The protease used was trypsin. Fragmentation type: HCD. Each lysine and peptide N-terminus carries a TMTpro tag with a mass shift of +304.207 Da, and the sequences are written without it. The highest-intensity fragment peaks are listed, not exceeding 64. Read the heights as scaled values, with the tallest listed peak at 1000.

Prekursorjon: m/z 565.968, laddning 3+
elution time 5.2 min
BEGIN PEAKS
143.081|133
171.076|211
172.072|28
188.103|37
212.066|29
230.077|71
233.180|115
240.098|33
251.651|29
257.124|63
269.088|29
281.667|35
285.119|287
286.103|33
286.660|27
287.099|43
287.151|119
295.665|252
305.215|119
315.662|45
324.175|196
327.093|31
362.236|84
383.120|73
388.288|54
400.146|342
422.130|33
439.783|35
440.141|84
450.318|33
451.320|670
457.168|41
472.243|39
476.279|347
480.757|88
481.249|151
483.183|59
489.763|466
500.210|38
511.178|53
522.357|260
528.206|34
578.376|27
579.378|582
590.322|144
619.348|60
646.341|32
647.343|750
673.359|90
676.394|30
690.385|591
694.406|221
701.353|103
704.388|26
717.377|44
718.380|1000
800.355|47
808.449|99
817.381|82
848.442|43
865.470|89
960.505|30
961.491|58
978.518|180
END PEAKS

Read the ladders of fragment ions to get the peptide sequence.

For precursor m/z 565.968 and charge 3+: neutral mass 1694.882 Da.

y ladder, read from the C-terminal end, beginning with water plus a proton (19.018):
y1 451.320: +432.302 = K(+304.21)
y2 522.357: +71.037 = A
y3 579.378: +57.021 = G
y4 694.406: +115.028 = D
y5 808.449: +114.043 = N
y6 865.470: +57.021 = G
y7 978.518: +113.048 = P(+15.99)
From the end of the y ladder to the whole peptide (MH+): 717.37 = residues not identified by this step

b fragments, read from the N-terminus, starting with one proton (1.007):
b1 362.236: +361.229 = G with the terminal +304.21
b2 476.279: +114.043 = N
b3 590.322: +114.043 = N
b4 647.343: +57.021 = G
b5 718.380: +71.037 = A

Spectrum assigned to GNNGAP(ox)GNDGAK (calc. 1694.883 Da).

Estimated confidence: 0.90
Peaks accounted for: b5 (718.380) | b4 (647.343) | y1 (451.320) | a5 (690.385) | y3 (579.378) | y7++ (489.763) | b2 (476.279) | int. P(ox)GND (400.146) | int. P(ox)GN (285.119) | y2 (522.357) | y4 (694.406) | int. P(ox)G (171.076) | y7 (978.518) | y7-NH3++ (481.249) | b3 (590.322) | int. P(ox)G-CO (143.081) | tag ion (305.215) | b5-NH3 (701.353) | y5 (808.449) | y6 (865.470) | y7-H2O++ (480.757) | b1 (362.236) | int. ND (230.077) | a4 (619.348) | y7-NH3 (961.491) | y6-NH3 (848.442) | int. GND (287.099) | int. P(ox)GNDG (457.168) | int. P(ox)GNDGA (528.206) | y4-H2O (676.394) | y7-H2O (960.505) | int. NG (172.072)